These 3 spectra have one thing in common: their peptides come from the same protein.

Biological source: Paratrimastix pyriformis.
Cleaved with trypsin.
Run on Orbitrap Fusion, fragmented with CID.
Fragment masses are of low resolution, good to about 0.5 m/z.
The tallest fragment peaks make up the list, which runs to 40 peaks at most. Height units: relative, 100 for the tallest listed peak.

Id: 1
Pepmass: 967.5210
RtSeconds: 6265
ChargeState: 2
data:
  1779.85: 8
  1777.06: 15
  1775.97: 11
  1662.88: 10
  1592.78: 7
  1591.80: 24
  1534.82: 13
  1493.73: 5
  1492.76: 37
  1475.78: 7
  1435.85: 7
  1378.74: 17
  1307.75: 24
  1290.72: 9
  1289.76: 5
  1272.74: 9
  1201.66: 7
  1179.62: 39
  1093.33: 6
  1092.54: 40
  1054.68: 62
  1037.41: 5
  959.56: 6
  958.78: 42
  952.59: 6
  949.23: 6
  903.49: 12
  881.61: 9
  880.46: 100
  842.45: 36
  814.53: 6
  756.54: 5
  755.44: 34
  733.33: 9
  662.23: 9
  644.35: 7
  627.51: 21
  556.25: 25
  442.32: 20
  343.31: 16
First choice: [+229.1629]-LVNAQSPDFAYVQPR (prob. 99%)
Fragment annotation: b1 = 343.31, b2 = 442.32, b3 = 556.25, b4 = 627.51, y5-18 = 644.35, y5 = 662.23, y6 = 733.33, b5 = 755.44, b5 13C = 756.54, a6 = 814.53, b6 = 842.45, y7 = 880.46, y7 13C = 881.61, parent-18^2+ = 958.78, b8-17 = 1037.41, b8 = 1054.68, y9 = 1092.54, y10 = 1179.62, b9 = 1201.66, b10 = 1272.74, y11-18 = 1289.76, y11 = 1307.75, y12 = 1378.74, b11 = 1435.85, y13-17 = 1475.78, y13 = 1492.76, y13 13C = 1493.73, b12 = 1534.82, y14 = 1591.80, y14 13C = 1592.78, b13 = 1662.88

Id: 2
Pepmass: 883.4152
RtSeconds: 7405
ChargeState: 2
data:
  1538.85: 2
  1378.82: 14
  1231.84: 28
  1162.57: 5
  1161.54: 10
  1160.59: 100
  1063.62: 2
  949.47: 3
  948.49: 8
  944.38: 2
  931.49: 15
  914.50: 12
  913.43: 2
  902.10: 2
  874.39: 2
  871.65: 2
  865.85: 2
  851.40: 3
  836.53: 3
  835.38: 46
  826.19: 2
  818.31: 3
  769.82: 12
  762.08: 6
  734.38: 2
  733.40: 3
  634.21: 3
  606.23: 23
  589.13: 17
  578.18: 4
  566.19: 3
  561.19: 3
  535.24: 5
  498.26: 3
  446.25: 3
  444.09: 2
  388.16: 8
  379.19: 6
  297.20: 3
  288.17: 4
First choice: NLC[+57.0215]FAPDLPGDYDLR (prob. 99%)
Fragment annotation: y2 = 288.17, b3 = 388.16, b4 = 535.24, y4 = 566.19, a5 = 578.18, b5-17 = 589.13, b5 = 606.23, y13^2+ = 769.82, b7 = 818.31, y7 = 835.38, y7 13C = 836.53, parent-18^2+ = 874.39, b8-18 = 913.43, b8-17 = 914.50, b8 or y8-17 = 931.49, y8 = 948.49, y8 13C = 949.47, y9 = 1063.62, y10 = 1160.59, y10 13C = 1161.54, y12 = 1378.82

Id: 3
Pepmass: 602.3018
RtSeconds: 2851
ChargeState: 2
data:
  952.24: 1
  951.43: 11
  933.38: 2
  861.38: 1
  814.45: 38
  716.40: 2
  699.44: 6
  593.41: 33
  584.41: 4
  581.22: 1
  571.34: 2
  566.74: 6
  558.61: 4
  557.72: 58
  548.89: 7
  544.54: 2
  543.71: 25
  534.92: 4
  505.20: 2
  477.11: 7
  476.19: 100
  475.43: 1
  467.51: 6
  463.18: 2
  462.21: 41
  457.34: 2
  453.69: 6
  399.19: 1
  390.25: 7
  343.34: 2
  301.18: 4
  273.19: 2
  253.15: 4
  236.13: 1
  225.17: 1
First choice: [+229.1629]-INNQDHYA (prob. 99%)
Fragment annotation: y2 = 253.15, y3 = 390.25, b2 = 457.34, b6^2+ = 476.19, b7^2+ = 557.72, b3 = 571.34, parent-18^2+ = 593.41, b4 = 699.44, b5 = 814.45, b6 = 951.43, b6 13C = 952.24

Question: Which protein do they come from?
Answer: Membrane-associated protein (PAPYR_1043, A0ABQ8UVC9).